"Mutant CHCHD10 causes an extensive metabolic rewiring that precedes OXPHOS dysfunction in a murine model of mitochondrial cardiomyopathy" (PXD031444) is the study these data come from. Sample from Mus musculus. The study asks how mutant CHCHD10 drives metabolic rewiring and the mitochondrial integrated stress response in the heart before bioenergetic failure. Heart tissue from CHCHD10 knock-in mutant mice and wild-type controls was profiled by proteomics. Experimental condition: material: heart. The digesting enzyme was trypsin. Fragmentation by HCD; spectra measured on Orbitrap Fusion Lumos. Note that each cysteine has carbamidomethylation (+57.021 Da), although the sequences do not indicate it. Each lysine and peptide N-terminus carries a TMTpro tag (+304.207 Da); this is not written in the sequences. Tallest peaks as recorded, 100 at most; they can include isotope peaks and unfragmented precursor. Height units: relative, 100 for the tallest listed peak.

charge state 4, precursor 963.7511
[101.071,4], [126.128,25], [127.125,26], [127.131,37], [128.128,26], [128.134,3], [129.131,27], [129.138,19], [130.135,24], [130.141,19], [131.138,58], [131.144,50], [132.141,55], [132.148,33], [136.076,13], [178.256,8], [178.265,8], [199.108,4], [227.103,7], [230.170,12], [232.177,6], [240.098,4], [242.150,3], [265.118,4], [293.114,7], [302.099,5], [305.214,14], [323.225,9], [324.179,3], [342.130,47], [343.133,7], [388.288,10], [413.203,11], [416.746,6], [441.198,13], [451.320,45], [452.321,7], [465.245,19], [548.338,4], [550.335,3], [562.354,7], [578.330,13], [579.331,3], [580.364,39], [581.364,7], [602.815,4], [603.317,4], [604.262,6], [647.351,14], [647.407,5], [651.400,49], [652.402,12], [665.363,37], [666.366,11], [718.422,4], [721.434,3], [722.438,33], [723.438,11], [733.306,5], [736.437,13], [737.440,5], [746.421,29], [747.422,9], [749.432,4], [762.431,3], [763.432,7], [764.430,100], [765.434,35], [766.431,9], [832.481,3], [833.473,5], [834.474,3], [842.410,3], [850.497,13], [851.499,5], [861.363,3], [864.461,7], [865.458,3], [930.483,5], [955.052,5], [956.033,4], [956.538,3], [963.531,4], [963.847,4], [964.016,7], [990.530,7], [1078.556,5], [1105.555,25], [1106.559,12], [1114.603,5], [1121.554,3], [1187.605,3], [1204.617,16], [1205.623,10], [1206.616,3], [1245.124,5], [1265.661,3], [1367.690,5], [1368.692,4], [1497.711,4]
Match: CISVPEDVYEQGCVKDVDEGLQAAEK via the M+1 peak, medium or CISVPEDVYEQ(deam)GCVKDVDEGLQAAEK, very low
From protein: Acetyl-CoA carboxylase 2 (Acacb, E9Q4Z2)
Measured neutral mass: 3850.975 Da (M+1 peak)
Fragment ions, assuming the first:
451.320 → y1
580.364 → y2
651.400 → y3
722.438 → y4
850.497 → y5
956.033 → y12++
465.245 → b1
578.330 → b2
665.363 → b3
764.430 → b4
990.530 → b6
1105.555 → b7
1204.617 → b8
1367.690 → b9
562.354 → y2-H2O
832.481 → y5-H2O
833.473 → y5-NH3
416.746 → y5-H2O++
647.351 → b3-H2O
746.421 → b4-H2O
550.335 → a2
736.437 → a4
199.108 → int PE-CO
227.103 → int PE
242.150 → int LQ
265.118 → int YE-CO
293.114 → int YE
302.099 → int DEG
342.130 → int PED
413.203 → int SVPE
441.198 → int VPED
548.338 → int KD
604.262 → int PEDVY
647.407 → int VKD
733.306 → int PEDVYE
749.432 → int GCVK
762.431 → int KDVD
101.071 → immonium Q
136.076 → immonium Y
305.214 → cleaved tag
126.128 → tag reporter
127.125 → tag reporter
127.131 → tag reporter
128.128 → tag reporter
128.134 → tag reporter
129.131 → tag reporter
129.138 → tag reporter
130.135 → tag reporter
130.141 → tag reporter
131.138 → tag reporter
131.144 → tag reporter
132.141 → tag reporter
132.148 → tag reporter
343.133 → int PED M+1
452.321 → y1 M+1
579.331 → b2 M+1
581.364 → y2 M+1
652.402 → y3 M+1
666.366 → b3 M+1
723.438 → y4 M+1
737.440 → a4 M+1
747.422 → b4-H2O M+1
763.432 → int KDVD M+1
765.434 → b4 M+1
766.431 → b4 M+2
834.474 → y5-NH3 M+1
851.499 → y5 M+1
956.538 → y12++ M+1
1106.559 → b7 M+1
1205.623 → b8 M+1
1206.616 → b8 M+2
1368.692 → b9 M+1